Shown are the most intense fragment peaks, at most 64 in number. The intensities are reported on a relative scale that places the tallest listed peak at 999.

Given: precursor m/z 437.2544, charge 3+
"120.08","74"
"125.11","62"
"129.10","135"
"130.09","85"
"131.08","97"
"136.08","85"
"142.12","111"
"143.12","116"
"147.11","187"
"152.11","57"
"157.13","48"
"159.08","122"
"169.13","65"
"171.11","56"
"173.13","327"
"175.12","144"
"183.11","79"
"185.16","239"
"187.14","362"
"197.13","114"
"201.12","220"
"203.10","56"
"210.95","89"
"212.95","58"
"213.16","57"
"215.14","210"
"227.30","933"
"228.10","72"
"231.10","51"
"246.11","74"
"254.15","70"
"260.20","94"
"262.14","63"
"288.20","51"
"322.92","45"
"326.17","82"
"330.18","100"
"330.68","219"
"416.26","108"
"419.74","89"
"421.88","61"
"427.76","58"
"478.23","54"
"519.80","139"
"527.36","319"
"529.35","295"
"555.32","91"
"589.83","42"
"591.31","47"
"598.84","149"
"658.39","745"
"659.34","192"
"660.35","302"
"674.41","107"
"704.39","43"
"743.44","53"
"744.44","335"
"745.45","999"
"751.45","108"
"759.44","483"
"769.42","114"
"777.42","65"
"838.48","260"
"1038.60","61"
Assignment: LSASLSSHPGILK
Confidence: 99%
Lower-ranked matches: nothing close
Modifications: none
Monoisotopic mass: 1308.7402 Da
Precursor mass error: +0.9 ppm
Explained intensity: 28%
Backbone bonds with an ion: 9 of 12
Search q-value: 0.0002
From protein: Protein FAM180A (FAM180A, Q6UWF9)
Protein's organism: Homo sapiens
Measured neutral mass: 1308.741 Da
Order not shown by the fragments: S4-L5, S7-H8, P9-G10
Annotation:
147.11	y1 +K
260.20	y2 +L
187.14	y3++ +I
527.36	y5 +PG
751.45	y7 +SH
838.48	y8 +S
419.74	y8++
1038.60	y10 +SL
519.80	y10++
555.32	y11++ +A
598.84	y12++ +S
201.12	b2 +LS
129.10	y1-H2O
130.09	y1-NH3
589.83	y12-H2O++
183.11	b2-H2O
254.15	b3-H2O
173.13	a2
228.10	internal SAS-H2O
246.11	internal SAS

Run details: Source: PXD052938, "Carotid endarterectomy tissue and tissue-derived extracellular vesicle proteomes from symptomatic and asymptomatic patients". This one is from Homo sapiens. Digestion of the proteins employed trypsin. Tandem mass spectra were obtained on Orbitrap Exploris 480 by means of HCD fragmentation.